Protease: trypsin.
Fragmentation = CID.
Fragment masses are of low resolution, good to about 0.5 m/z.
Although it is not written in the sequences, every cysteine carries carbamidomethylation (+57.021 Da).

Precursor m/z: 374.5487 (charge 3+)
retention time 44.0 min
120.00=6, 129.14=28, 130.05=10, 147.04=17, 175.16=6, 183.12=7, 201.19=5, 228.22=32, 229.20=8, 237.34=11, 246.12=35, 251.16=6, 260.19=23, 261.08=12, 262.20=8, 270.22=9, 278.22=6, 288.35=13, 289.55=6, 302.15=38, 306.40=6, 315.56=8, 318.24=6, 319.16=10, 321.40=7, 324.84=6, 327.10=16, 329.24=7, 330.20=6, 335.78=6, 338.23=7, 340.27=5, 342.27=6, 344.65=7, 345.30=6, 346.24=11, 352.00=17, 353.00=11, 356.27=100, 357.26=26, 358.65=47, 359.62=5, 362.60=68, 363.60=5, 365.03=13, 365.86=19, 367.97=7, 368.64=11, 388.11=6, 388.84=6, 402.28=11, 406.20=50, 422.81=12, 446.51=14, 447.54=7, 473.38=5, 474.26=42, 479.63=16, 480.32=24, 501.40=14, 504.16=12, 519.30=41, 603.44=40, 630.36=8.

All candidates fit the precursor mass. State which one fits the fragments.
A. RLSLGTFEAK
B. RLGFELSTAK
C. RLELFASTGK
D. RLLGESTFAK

Best fit: B
b and y ions matched: 5 for A, 14 for B, 5 for C and 4 for D.

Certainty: firm
Ions assigned:
m/z 120.00: imm(F)
m/z 129.14: a1 or y1-H2O
m/z 147.04: y1
m/z 260.19: y5^2
m/z 270.22: b2
m/z 302.15: b5^2
m/z 319.16: y3
m/z 324.84: y6^2
m/z 327.10: b3
m/z 358.65: b6^2
m/z 368.64: parent-H2O^3
m/z 402.28: b7^2
m/z 406.20: y4
m/z 474.26: b4
m/z 519.30: y5
m/z 603.44: b5
m/z 630.36: y6-H2O